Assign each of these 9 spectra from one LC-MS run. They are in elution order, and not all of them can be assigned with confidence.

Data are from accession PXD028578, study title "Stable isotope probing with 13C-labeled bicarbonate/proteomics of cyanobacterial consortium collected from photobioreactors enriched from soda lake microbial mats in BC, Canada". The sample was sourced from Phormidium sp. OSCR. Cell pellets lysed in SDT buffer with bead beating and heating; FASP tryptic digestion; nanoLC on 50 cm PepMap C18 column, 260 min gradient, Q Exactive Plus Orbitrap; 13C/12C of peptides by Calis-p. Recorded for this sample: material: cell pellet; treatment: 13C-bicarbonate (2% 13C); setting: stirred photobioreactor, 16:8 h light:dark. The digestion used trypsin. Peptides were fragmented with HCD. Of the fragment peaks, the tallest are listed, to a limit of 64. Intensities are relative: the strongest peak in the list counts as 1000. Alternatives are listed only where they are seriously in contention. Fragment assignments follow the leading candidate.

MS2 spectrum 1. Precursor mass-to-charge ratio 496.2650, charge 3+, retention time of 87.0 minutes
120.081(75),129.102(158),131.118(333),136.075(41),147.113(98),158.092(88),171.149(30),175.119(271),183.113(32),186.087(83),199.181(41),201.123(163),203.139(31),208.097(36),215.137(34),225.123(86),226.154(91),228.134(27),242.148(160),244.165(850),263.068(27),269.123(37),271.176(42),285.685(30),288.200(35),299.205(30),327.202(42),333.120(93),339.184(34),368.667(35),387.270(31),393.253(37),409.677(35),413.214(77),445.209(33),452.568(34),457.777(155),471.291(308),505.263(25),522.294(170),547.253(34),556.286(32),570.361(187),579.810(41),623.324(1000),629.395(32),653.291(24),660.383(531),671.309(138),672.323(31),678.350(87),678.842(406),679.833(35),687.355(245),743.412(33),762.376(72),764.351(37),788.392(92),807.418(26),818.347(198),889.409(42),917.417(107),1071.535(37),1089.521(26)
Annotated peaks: none made
Plausible peptides: no peptide assigned

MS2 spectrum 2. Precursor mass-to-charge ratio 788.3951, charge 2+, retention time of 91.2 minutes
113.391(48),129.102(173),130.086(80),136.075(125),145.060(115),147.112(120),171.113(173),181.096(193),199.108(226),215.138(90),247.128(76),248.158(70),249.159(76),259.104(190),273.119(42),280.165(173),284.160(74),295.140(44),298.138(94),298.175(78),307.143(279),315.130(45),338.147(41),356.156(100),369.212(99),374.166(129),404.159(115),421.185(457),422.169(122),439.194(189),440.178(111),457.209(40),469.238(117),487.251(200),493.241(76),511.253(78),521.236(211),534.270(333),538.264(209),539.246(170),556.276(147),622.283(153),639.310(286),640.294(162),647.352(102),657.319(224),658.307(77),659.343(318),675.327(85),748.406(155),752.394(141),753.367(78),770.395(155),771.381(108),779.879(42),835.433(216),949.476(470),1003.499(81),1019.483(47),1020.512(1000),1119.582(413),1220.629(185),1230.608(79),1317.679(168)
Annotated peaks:
147.112 y1 +K
307.143 y2 +C(+57.02)
421.185 y3 +N
534.270 y4 +L
647.352 y5 +L
748.406 y6 +T
835.433 y7 +S
949.476 y8 +N
1020.512 y9 +A
1119.582 y10 +V
1220.629 y11 +T
1317.679 y12 +P
659.343 y12 2+
145.060 b2 +SG
259.104 b3 +N
356.156 b4 +P
556.276 b6 +TV
129.102 y1-H2O
130.086 y1-NH3
404.159 y3-NH3
338.147 b4-H2O
439.194 b5-H2O
440.178 b5-NH3
538.264 b6-H2O
539.246 b6-NH3
779.879 parent-NH3 2+
171.113 int(VA)
181.096 int(PT-H2O)
199.108 int(PT)
215.138 int(TL)
273.119 int(ANS)
280.165 int(PTV-H2O)
298.175 int(PTV)
369.212 int(PTVA)
374.166 int(ANST)
Plausible peptides:
1) SGNPTVANSTLLNC(+57.02)K (secure, 99%)
Modified residues: carbamidomethylation on C14
Elemental formula: C64H110N20O24S

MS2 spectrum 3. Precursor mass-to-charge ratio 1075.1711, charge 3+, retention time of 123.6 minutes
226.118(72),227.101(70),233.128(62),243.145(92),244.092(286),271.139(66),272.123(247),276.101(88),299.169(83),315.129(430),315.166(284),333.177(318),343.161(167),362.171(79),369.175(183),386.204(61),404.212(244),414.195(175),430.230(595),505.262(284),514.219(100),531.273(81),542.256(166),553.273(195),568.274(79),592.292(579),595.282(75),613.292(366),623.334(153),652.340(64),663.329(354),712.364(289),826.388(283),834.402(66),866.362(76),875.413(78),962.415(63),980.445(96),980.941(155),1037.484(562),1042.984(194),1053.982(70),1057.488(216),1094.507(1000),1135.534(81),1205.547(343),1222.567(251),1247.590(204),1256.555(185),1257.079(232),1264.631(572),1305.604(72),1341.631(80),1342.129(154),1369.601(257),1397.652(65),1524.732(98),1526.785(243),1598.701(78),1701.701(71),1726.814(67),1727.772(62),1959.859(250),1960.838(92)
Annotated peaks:
333.177 y3 +EGK
404.212 y4 +A
505.262 y5 +T
592.292 y6 +S
663.329 y7 +A
826.388 y8 +Y
1037.484 y10 +PN
1094.507 y11 +G
1222.567 y12 +Q
1369.601 y13 +M(+15.99)
1598.701 y15 +TQ
1959.859 y18 +PYT
980.445 y18 2+
1053.982 y19 2+ +F
1256.555 y22 2+ +YNK
1341.631 y24 2+ +AV
272.123 b3 +VDG
343.161 b4 +A
414.195 b5 +A
542.256 b6 +Q
613.292 b7 +A
712.364 b8 +V
875.413 b9 +Y
1264.631 b12 +NKF
1524.732 b14 +PY
1726.814 b16 +TT
315.166 y3-H2O
386.204 y4-H2O
1205.547 y12-NH3
1305.604 y13-CH4SO
595.282 b7-H2O
1247.590 b12-NH3
243.145 int(NK)
244.092 int(DGA)
271.139 int(AAQ)
276.101 int(QM(+15.99))
299.169 int(QAV)
315.129 int(DGAA)
362.171 int(PYT)
553.273 int(YNKF)
980.941 y18 2+ 13C
1342.129 y24 2+ 13C
Plausible peptides:
1) VDGAAQAVYNKFPYTTQM(+15.99)QGPNYASTAEGK (secure, 99%)
Modified residues: oxidation on M18
Elemental formula: C141H211N37O48S

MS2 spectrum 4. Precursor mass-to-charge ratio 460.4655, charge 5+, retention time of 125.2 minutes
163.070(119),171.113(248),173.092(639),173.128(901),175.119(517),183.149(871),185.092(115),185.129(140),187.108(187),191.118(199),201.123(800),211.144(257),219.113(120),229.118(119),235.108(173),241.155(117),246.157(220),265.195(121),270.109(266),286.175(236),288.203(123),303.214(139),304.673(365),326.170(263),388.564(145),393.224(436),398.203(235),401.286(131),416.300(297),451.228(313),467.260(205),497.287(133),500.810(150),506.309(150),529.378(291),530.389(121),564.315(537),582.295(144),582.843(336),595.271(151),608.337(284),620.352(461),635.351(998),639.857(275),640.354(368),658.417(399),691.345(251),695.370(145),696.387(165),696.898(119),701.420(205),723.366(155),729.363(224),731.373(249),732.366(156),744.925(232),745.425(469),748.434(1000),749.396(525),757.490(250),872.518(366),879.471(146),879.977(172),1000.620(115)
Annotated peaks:
303.214 y2 +RK
416.300 y3 +L
529.378 y4 +L
265.195 y4 2+
658.417 y5 +E
757.490 y6 +V
872.518 y7 +D
1000.620 y8 +K
500.810 y8 2+
388.564 y9 3+ +Y
639.857 y10 2+ +D
696.387 y11 2+ +I
744.925 y12 2+ +P
879.471 y15 2+ +PGD
201.123 b2 +IS
173.128 a2
270.109 int(PGD)
326.170 int(DPI)
398.203 int(KPGD)
595.271 int(PGDPID)
608.337 int(PIKPGD)
640.354 y10 2+ 13C
745.425 y12 2+ 13C
879.977 y15 2+ 13C
Plausible peptides:
1) ISPIKPGDPIDYKDVELLRK via the M+2 peak (secure, 99%)
Modified residues: none
Elemental formula: C105H174N26O31

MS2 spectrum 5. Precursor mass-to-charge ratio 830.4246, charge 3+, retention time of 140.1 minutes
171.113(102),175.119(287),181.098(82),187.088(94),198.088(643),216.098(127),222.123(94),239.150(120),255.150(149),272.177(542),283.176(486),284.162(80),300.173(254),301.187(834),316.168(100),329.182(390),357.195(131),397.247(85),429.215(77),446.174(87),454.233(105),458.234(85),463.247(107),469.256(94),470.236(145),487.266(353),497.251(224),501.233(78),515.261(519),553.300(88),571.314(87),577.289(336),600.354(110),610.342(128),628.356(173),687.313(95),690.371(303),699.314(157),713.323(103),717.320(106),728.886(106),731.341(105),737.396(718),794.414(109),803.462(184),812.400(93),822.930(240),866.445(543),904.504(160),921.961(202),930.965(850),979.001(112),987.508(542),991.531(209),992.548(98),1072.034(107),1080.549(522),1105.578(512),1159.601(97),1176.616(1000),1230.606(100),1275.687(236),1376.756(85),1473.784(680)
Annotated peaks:
175.119 y1 +R
463.247 y3 +C(+57.02)K
577.289 y4 +N
690.371 y5 +L
803.462 y6 +L
904.504 y7 +T
991.531 y8 +S
1105.578 y9 +N
1176.616 y10 +A
1275.687 y11 +V
1473.784 y13 +PT
737.396 y13 2+
794.414 y14 2+ +N
822.930 y15 2+ +G
866.445 y16 2+ +S
930.965 y17 2+ +E
987.508 y18 2+ +I
1080.549 y19 2+ +W
216.098 b3 +GTG
329.182 b4 +I
515.261 b5 +W
487.266 y8-H2O 2+
728.886 y13-NH3 2+
921.961 y17-H2O 2+
979.001 y18-NH3 2+
1072.034 y19-NH3 2+
198.088 b3-H2O
497.251 b5-H2O
301.187 a4
171.113 int(GI)
272.177 int(IW-CO)
300.173 int(IW)
357.195 int(GIW)
429.215 int(WIE)
Plausible peptides:
1) GTGIWIESGNPTVANSTLLNC(+57.02)KR via the M+1 peak (secure, 99%)
Modified residues: carbamidomethylation on C21
Elemental formula: C106H174N32O35S

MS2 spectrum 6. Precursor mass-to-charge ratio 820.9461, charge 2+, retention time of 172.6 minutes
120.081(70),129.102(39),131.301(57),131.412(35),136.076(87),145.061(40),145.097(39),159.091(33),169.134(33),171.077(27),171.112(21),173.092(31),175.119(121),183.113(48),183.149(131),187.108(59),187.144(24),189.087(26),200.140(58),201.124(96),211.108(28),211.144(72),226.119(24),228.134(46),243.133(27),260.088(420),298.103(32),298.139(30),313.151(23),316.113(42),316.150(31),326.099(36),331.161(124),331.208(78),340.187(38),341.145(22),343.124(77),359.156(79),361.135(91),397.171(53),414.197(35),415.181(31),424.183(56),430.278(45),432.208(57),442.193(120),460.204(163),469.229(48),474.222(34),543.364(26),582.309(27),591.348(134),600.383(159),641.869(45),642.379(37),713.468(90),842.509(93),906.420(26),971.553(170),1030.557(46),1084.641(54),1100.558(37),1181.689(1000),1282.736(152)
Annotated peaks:
175.119 y1 +R
331.208 y3 +GV
430.278 y4 +V
543.364 y5 +L
600.383 y6 +G
713.468 y7 +I
842.509 y8 +E
971.553 y9 +E
1084.641 y10 +I
1181.689 y11 +P
591.348 y11 2+
1282.736 y12 +T
641.869 y12 2+
145.061 b2 +SG
260.088 b3 +D
359.156 b4 +V
460.204 b5 +T
341.145 b4-H2O
442.193 b5-H2O
331.161 a4
432.208 a5
171.112 int(IG)
183.113 int(VT-H2O)
183.149 int(PI-CO)
201.124 int(VT)
211.144 int(PI)
243.133 int(IE)
298.139 int(DVT-H2O)
316.150 int(DVT)
340.187 int(PIE)
469.229 int(PIEE)
582.309 int(PIEEI)
Plausible peptides:
1) SGDVTPIEEIGLVGVR (secure, 99%)
Modified residues: none
Elemental formula: C71H121N19O25

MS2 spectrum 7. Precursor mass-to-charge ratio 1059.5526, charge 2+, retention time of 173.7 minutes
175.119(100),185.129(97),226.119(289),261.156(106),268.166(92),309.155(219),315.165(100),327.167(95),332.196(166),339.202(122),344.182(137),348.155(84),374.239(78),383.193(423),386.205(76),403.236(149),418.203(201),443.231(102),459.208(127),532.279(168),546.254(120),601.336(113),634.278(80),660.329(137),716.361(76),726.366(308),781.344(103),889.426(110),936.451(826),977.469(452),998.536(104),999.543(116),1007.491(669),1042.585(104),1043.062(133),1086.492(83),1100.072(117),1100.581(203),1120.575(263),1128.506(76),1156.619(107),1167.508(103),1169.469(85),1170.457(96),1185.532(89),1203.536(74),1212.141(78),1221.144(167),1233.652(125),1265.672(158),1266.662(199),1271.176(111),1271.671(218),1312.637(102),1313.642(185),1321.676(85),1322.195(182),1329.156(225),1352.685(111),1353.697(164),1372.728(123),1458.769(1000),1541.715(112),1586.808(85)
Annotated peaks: none made
Plausible peptides: not identified

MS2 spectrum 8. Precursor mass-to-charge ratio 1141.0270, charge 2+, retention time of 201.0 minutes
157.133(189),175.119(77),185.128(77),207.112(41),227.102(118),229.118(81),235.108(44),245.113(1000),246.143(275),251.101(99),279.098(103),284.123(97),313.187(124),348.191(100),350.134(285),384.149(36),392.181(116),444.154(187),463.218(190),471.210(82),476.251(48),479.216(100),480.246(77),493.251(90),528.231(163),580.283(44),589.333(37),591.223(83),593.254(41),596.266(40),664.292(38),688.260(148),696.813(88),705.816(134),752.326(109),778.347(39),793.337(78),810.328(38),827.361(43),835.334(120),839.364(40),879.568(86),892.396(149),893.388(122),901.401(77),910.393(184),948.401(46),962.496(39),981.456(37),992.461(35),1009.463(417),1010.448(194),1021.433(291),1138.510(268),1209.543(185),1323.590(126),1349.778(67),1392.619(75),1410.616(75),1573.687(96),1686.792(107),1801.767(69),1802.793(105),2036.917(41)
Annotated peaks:
246.143 y2 +IN
480.246 y4 +YA
493.251 b5
580.283 b6 +S
752.326 b8 +GD
839.364 b9 +S
910.393 b10 +A
1009.463 b11 +V
1138.510 b12 +E
1209.543 b13 +A
1323.590 b14 +N
1410.616 b15 +S
705.816 b15 2+
1573.687 b16 +Y
1686.792 b17 +L
1801.767 b18 +D
901.401 b18 2+
229.118 y2-NH3
463.218 y4-NH3
892.396 b10-H2O
893.388 b10-NH3
596.266 b13-H2O 2+
1392.619 b15-H2O
696.813 b15-H2O 2+
778.347 b16-H2O 2+
157.133 int(AI-CO)
185.128 int(AI)
207.112 int(YA-CO)
235.108 int(YA)
251.101 int(SY)
279.098 int(DY)
348.191 int(YAI)
350.134 int(DYA)
392.181 int(YLD)
479.216 int(SYLD)
Plausible peptides:
1) ANHGLSGDSAVEANSYLDYAIN (secure, 99%)
Modified residues: none
Elemental formula: C97H145N27O37

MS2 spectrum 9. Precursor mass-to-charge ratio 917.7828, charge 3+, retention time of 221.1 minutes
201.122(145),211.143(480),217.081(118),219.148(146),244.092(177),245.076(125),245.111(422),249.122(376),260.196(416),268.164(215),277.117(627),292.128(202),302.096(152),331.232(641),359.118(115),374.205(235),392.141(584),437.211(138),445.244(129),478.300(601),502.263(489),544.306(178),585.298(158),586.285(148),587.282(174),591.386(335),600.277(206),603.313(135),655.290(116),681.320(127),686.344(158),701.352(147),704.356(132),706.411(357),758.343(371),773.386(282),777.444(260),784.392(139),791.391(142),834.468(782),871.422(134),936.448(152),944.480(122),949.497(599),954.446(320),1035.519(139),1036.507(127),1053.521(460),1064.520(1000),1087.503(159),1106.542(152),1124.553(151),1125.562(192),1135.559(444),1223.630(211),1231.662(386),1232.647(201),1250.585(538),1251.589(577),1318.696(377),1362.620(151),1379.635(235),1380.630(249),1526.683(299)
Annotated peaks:
260.196 y2 +LK
331.232 y3 +A
478.300 y4 +F
591.386 y5 +L
706.411 y6 +D
777.444 y7 +A
834.468 y8 +G
949.497 y9 +D
1064.520 y10 +D
1135.559 y11 +A
1250.585 y12 +D
1379.635 y13 +E
1526.683 y14 +F
268.164 b3 +AVP
544.306 b5 +IY
1124.553 b10
1223.630 b11 +V
1106.542 b10-H2O
211.143 int(PI)
217.081 int(ED-CO)
244.092 int(DGA)
245.076 int(ED)
249.122 int(FE-CO)
277.117 int(FE)
292.128 int(YQ)
302.096 int(DAD)
359.118 int(ADDG)
374.205 int(PIY)
392.141 int(FED)
502.263 int(PIYQ)
603.313 int(PIYQT)
704.356 int(PIYQTT)
1125.562 b10 13C
1251.589 y12 13C
1380.630 y13 13C
Plausible peptides:
1) AVPIYQTTSYVFEDADDGADLFALK via the M+2 peak (secure, 99%)
Modified residues: none
Elemental formula: C126H185N27O42